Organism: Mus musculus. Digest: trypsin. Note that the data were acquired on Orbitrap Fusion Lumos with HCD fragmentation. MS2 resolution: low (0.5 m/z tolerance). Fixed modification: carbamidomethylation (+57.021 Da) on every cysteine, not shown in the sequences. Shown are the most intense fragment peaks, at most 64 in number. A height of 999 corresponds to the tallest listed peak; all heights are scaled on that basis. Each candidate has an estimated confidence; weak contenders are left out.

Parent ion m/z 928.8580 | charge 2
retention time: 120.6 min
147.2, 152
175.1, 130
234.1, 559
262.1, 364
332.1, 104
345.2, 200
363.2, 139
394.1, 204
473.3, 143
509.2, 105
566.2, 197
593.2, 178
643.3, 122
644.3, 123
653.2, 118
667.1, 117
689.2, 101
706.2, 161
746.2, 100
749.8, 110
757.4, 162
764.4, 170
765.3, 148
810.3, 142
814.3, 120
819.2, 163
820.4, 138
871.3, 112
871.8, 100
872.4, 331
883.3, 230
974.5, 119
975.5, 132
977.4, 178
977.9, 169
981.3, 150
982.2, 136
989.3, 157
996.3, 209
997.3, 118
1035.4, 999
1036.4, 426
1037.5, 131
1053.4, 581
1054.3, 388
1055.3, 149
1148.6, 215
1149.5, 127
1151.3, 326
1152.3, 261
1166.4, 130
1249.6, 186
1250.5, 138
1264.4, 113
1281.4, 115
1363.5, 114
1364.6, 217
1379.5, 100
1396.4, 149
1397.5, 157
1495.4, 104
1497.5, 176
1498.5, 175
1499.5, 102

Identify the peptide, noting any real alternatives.
NFTDDLGLS[+79.9663]M[+15.9949]TGDSCK (secure)

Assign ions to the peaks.
147.2 y1, 234.1 a2, 262.1 b2, 345.2 b3-H2O, 363.2 b3, 394.1 y3, 509.2 y4, 566.2 y5, 593.2 b5, 667.1 y6, 689.2 b6-NH3, 706.2 b6, 746.2 b7-NH3, 814.3 y7, 871.8 y15^2, 883.3 y8-H3PO4, 981.3 y8, 996.3 y9-H3PO4, 997.3 y9-H3PO4 M+1, 1053.4 y10-H3PO4, 1054.3 y10-H3PO4 M+1, 1151.3 y10, 1152.3 y10 M+1, 1166.4 y11-H3PO4, 1264.4 y11, 1281.4 y12-H3PO4, 1379.5 y12, 1396.4 y13-H3PO4, 1397.5 y13-H3PO4 M+1, 1497.5 y14-H3PO4, 1498.5 y14-H3PO4 M+1